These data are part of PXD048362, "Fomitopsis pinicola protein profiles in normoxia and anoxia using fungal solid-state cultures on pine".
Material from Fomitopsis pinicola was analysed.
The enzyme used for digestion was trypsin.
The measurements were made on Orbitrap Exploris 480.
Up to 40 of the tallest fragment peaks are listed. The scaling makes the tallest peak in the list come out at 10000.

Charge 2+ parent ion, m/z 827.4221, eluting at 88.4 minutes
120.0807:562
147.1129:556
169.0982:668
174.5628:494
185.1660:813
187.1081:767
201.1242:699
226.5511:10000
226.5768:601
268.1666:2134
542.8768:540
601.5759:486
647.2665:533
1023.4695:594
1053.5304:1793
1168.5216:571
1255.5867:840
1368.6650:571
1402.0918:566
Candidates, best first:
1) VSVLSDPADYAEFLK (90%)
PTMs: none | Theoretical neutral mass: 1652.8298 Da | Precursor error: -0.1 ppm | Matched intensity: 35% | Cleavages seen: 5 of 14 | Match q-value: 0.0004 | Protein match: MGS-like domain-containing protein (FOMPIDRAFT_1060110, S8ECN6) | Protein positions: 141-155 | Residues whose order the peaks leave open: V1-S2, S5-D6, P7-L14
Explained peaks:
120.0807:562 = imm(F)
147.1129:556 = y1
169.0982:668 = b2-H2O
174.5628:494 = n/a
185.1660:813 = n/a
187.1081:767 = b2
201.1242:699 = n/a
226.5511:10000 = n/a
226.5768:601 = n/a
268.1666:2134 = b3-H2O
542.8768:540 = n/a
601.5759:486 = n/a
647.2665:533 = int(PADYAE)
1023.4695:594 = n/a
1053.5304:1793 = y9
1168.5216:571 = n/a
1255.5867:840 = y11
1368.6650:571 = y12
1402.0918:566 = n/a